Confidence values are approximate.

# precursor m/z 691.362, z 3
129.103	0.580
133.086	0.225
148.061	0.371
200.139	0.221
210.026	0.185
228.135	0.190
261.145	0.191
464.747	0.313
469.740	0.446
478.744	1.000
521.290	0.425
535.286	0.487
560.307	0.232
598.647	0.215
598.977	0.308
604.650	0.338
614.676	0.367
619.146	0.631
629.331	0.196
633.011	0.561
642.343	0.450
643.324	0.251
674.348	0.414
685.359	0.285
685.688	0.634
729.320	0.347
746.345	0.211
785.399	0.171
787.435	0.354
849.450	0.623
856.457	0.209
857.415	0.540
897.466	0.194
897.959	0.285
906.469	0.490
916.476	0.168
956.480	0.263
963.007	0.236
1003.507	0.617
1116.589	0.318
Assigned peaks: 148.061 (y1 +E), 261.145 (y2 +I), 560.307 (y5 +GKN), 674.348 (y6 +N), 787.435 (y7 +L), 916.476 (y8 +E), 1003.507 (y9 +S), 1116.589 (y10 +I), 614.676 (y16+++), 729.320 (b6), 857.415 (b7 +K), 956.480 (b8 +V), 478.744 (b8++), 535.286 (b9++ +I), 643.324 (b11++ +SE), 785.399 (b14++ +LNG), 849.450 (b15++ +K), 906.469 (b16++ +N), 963.007 (b17++ +I), 469.740 (b8-H2O++), 897.466 (b16-H2O++), 897.959 (b16-NH3++), 685.359 (parent-H2O+++), 685.688 (parent-NH3+++), 200.139 (int(LN-CO)), 228.135 (int(LN))
Proposed peptide: DDDRLNKVISELNGKNIE
Confidence: very high
Formula: C86H146N26O33
Matched intensity: 67%
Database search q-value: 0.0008

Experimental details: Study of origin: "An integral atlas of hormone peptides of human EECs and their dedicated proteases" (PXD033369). Sample species: Homo sapiens. Sample details: genotype: wild type. Protease: none. Spectrometer: Orbitrap Exploris 480.